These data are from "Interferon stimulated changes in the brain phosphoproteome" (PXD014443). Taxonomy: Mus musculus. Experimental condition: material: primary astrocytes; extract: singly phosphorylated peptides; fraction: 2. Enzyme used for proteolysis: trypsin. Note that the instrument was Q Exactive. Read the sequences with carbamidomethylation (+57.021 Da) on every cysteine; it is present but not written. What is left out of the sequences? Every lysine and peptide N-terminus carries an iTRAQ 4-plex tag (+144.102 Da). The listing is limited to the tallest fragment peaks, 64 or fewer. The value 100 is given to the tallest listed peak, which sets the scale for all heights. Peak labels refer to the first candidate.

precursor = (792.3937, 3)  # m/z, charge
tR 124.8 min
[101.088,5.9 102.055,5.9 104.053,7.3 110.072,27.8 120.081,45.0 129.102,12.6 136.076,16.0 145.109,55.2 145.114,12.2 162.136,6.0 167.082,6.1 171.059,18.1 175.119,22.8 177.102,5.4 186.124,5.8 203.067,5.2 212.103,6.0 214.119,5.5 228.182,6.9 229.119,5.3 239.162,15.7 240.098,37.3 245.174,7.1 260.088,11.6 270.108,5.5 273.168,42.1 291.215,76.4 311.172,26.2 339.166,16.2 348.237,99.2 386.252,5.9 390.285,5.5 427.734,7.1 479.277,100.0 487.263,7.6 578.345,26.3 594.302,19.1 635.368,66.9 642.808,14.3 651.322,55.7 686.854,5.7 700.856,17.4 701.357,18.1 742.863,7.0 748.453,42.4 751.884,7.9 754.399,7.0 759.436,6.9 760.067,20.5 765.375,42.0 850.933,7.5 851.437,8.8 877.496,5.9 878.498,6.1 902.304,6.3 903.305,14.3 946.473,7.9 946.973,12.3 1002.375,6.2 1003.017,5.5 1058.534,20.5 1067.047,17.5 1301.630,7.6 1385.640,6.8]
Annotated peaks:
  291.215 y1+ +K
  348.237 y2+ +G
  479.277 y3+ +M
  578.345 y4+ +V
  635.368 y5+ +G
  748.453 y6+ +L
  877.496 y7+ +E
  273.168 b1+ +Q
  386.252 b2+ +I
  946.473 y16-H3PO4++
  1003.017 y17-H3PO4++
  427.734 b6-H3PO4++
  594.302 b9-H3PO4++
  1301.630 b10-H3PO4+
  651.322 b10-H3PO4++
  700.856 b11-H3PO4++
  765.375 b12-H3PO4++
  245.174 a1+
  186.124 internal NV-CO
  214.119 internal NV
  229.119 internal VE
  102.055 immonium E
  104.053 immonium M
  120.081 immonium F
  145.109 whole tag
  701.357 b11-H3PO4++ isotope
  878.498 y7+ isotope
  946.973 y16-H3PO4++ isotope
Likeliest peptide: QIS(+79.97)NERGFENVELGVMGK
Chance of being right: 99%
Competing matches: none close
Modifications: phosphorylation on S3 | Calculated mass: 2374.1596 Da | Mass error: -0.1 ppm | Cleavages seen: 9 of 17 | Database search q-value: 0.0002 | Observed mass: 2374.159 Da | Order not shown by the fragments: S3-V11